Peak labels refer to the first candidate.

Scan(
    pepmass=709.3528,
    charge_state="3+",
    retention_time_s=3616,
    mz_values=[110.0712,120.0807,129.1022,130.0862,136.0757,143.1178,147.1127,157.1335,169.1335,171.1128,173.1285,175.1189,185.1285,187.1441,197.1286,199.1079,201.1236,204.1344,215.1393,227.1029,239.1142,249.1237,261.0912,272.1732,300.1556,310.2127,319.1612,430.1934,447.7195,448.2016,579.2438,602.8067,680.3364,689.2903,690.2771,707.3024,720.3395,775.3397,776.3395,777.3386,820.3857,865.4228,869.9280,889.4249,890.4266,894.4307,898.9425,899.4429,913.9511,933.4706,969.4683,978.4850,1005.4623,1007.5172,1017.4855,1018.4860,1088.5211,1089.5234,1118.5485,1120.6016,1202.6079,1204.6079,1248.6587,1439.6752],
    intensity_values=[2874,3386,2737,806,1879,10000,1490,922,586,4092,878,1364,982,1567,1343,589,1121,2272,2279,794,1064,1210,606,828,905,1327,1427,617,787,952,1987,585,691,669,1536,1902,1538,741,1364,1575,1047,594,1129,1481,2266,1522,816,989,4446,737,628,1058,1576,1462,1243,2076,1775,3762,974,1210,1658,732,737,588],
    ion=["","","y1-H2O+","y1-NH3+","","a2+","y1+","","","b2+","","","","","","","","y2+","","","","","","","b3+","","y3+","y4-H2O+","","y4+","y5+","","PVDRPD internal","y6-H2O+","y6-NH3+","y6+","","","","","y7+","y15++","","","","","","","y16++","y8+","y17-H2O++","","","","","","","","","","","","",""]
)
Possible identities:
1. GIEPVDRPDVDLIQMEDGK [99%]
Monoisotopic mass: 2125.0361 Da
Intensity explained: 40%
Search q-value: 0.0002
Measured neutral mass: 2125.037 Da
Stretches of unproven order: G1-I2, V5-D11

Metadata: Protein digestion was performed with trypsin. Instrument and fragmentation method: Orbitrap Exploris 480, HCD.